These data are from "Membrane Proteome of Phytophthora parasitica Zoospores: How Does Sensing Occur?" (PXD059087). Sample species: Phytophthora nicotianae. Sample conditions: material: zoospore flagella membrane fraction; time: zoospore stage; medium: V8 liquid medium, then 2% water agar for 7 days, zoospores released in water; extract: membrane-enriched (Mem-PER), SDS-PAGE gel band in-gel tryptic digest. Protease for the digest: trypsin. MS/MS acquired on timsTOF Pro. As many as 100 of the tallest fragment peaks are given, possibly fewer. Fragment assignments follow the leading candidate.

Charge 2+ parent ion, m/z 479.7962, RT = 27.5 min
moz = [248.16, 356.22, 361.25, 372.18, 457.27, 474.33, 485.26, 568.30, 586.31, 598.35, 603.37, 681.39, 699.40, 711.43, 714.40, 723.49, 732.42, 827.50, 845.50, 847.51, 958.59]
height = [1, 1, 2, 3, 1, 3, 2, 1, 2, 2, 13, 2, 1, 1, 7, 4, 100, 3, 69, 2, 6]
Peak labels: y6 (732.42); y7 (845.50); y5 (603.37); y6-H2O (714.40); parent (958.59); internal LEE (372.18); y4 (474.33); y7-H2O (827.50); b5 (598.35); b4 (485.26); y3 (361.25); b3 (356.22); b6 (711.43); y2 (248.16)
Call: ILEEILTK (confidence 0.99)
Monoisotopic mass: 957.5746 Da; Protein's organism: Phytophthora nicotianae; Neutral mass: 957.578 Da; Peptide ends: one end was not made by the enzyme